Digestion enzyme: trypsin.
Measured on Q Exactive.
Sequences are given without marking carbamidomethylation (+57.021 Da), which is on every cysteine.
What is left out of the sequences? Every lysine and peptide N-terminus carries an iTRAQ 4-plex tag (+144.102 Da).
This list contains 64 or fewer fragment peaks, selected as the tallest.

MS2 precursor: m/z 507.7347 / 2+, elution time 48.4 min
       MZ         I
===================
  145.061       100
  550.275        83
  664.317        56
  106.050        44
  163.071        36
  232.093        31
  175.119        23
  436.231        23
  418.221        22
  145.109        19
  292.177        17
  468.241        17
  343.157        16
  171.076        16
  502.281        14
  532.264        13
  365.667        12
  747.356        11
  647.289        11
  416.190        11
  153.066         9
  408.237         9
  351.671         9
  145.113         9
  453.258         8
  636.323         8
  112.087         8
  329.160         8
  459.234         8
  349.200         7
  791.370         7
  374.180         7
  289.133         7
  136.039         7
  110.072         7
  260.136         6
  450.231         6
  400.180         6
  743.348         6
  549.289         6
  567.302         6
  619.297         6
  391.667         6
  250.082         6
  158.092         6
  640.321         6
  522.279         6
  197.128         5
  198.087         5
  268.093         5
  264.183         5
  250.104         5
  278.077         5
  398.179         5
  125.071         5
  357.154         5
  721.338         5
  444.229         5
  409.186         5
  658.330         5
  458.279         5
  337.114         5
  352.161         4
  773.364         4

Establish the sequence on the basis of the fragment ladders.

The precursor ion (m/z 507.7347, charge 2+) has a neutral mass of 1013.455 Da.

y ions: C-terminus first, starting mass water plus a proton (19.018):
y1 106.050: +87.032 = S
y2 163.071: +57.021 = G
y3 250.104: +87.033 = S
From the last y ion to the whole peptide (MH+): 764.36 = an unresolved gap

b ions in order from the N-terminus, measured from a proton (1.007):
b1 292.177: +291.170 = F with the terminal +144.10
b2 349.200: +57.023 = G
b3 436.231: +87.031 = S
b4 550.275: +114.044 = N
b5 664.317: +114.042 = N

Across the two ladders, b 664.317 to the complement of y 250.104: 101.05 = T

Match: FGSNNTSGS, calculated mass 1013.454 Da.

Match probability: 0.99
Fragment assignments: 145.061 y2-18 | 550.275 b4 | 664.317 b5 | 106.050 y1 | 163.071 y2 | 232.093 y3-18 | 436.231 b3 | 418.221 b3-18 | 145.109 cleaved tag | 292.177 b1 | 532.264 b4-18 | 747.356 b6-18 | 647.289 b5-17 | 408.237 a3 | 636.323 a5 | 349.200 b2 | 522.279 a4 | 264.183 a1 | 250.104 y3